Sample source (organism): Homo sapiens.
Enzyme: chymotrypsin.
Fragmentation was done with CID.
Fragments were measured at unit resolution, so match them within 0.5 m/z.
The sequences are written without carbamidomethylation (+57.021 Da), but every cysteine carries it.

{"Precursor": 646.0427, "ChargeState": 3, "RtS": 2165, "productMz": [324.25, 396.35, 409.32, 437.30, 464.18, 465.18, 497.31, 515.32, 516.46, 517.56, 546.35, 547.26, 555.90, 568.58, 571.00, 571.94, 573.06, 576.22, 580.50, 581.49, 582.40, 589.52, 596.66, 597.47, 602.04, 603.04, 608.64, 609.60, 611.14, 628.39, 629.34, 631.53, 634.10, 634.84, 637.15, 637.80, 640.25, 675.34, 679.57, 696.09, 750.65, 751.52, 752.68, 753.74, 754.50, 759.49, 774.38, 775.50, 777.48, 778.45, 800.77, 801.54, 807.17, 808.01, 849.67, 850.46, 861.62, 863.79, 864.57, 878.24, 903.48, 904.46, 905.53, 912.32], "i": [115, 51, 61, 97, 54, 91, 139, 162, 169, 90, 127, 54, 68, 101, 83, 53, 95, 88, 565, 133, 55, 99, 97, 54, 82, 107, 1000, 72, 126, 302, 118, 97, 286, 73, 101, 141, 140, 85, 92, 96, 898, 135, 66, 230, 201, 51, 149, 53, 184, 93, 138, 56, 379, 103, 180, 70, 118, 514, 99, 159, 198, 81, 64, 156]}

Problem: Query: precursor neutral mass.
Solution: 1935.106 Da, from (m/z − 1.00728) × 3.

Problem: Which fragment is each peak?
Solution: 324.25 (b3), 409.32 (a4), 437.30 (b4), 516.46 (y8²⁺ or b5-H2O), 546.35 (y4), 547.26 (y4 13C), 580.50 (y9²⁺), 608.64 (y15³⁺), 631.53 (b11²⁺), 637.80 (y10²⁺), 640.25 (p-H2O³⁺), 675.34 (y5), 696.09 (b12²⁺), 750.65 (y12²⁺), 759.49 (b7-H2O), 774.38 (y6), 775.50 (y6 13C), 777.48 (b7), 778.45 (b7 13C), 807.17 (y13²⁺), 863.79 (y14²⁺), 903.48 (y7), 904.46 (y7 13C), 912.32 (y15²⁺)

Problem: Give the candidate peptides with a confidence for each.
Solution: LPILPKDKKEVEIREE, probability 0.99

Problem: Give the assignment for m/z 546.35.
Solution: The signal at m/z 546.35 is annotated y4: the last 4 residues (IREE), charge 1+.

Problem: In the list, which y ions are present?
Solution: y4, y5, y6, y7, y9, y10, y12, y13, y14 and y15.

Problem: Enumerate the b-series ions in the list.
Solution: b3, b4, b7, b11 and b12.

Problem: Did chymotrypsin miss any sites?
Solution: Missed sites: 0.